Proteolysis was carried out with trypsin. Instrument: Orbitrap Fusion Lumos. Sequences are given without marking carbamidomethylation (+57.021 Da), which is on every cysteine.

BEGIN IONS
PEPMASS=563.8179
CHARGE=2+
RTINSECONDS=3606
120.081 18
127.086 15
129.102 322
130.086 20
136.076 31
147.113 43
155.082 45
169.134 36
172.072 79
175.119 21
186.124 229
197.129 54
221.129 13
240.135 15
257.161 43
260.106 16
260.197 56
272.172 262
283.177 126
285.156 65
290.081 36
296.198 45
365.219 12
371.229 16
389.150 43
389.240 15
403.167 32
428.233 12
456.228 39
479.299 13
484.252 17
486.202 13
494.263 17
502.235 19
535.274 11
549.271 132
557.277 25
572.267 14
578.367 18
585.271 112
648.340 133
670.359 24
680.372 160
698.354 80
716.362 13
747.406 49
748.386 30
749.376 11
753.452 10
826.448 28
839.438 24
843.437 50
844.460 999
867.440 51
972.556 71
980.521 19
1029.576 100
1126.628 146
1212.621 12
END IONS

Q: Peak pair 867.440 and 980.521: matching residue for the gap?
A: With a residue mass of 113.084, leucine or isoleucine (L/I) matches the gap of 113.081.

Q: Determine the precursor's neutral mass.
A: Using (m/z − 1.00728) × 2, the mass is 1125.621 Da.

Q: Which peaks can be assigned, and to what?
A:
- 147.113: y_1
- 260.197: y_2
- 389.240: y_3
- 549.271: y_4
- 648.340: y_5
- 747.406: y_6
- 844.460: y_7
- 972.556: y_8
- 1029.576: y_9
- 155.082: b_2
- 283.177: b_3
- 479.299: b_5
- 578.367: b_6
- 867.440: b_8
- 980.521: b_9
- 129.102: y_1-H2O
- 130.086: y_1-NH3
- 371.229: y_3-H2O
- 826.448: y_7-H2O
- 127.086: a_2
- 1126.628: prec
- 169.134: int PV-CO
- 186.124: int GK
- 197.129: int PV
- 260.106: int VC
- 290.081: int CE
- 296.198: int PVV
- 389.150: int VCE
- 403.167: int CEL
- 456.228: int PVVC
- 502.235: int VCEL
- 585.271: int PVVCE
- 698.354: int PVVCEL

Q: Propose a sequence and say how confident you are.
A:
- PGKPVVCELK [99%]

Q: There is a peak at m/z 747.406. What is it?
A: The ion at m/z 747.406 is y_6, corresponding to the last 6 residues (VVCELK), charge 1+.